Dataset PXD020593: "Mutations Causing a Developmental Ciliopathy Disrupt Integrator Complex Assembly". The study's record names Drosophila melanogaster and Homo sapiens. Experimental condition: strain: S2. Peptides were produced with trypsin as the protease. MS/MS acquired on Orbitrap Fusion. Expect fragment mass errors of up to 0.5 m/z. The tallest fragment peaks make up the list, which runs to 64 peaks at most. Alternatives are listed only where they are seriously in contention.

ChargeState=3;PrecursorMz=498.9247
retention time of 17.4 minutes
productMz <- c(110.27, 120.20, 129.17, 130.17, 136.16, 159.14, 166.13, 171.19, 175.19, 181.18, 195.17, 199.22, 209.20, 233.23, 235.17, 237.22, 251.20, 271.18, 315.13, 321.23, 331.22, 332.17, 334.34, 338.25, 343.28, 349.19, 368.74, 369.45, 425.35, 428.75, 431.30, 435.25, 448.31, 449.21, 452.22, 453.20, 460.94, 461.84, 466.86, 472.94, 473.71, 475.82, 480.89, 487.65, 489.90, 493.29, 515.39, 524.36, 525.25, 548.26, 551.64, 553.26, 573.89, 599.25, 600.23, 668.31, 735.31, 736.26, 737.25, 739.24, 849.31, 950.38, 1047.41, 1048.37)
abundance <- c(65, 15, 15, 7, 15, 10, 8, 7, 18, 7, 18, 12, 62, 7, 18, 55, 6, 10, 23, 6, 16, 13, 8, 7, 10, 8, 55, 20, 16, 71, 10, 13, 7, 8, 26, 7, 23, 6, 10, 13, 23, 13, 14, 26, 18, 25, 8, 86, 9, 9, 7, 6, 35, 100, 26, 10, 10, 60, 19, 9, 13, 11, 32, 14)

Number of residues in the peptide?
The peptide has 12 residues.

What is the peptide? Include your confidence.
NPHVPTIHFNYR
Confidence: firm
Other candidates: none in contention

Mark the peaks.
110.27 [imm. H], 120.20 [imm. F], 136.16 [imm. Y], 175.19 [y1+ or b3++], 338.25 [y2+], 349.19 [b3+], 368.74 [y5++], 425.35 [y6++], 428.75 [y10+++], 448.31 [b4+], 449.21 [b8++], 452.22 [y3+], 453.20 [y3+ M+1], 466.86 [y7-H2O++], 475.82 [y7++], 515.39 [y8-H2O++], 524.36 [y8++], 573.89 [y9++], 599.25 [y4+], 600.23 [y4+ M+1], 736.26 [y5+], 737.25 [y5+ M+1], 849.31 [y6+], 950.38 [y7+], 1047.41 [y8+], 1048.37 [y8+ M+1]

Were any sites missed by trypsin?
There are none.

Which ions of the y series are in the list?
y2, y3, y4, y5, y6, y7, y8, y9 and y10.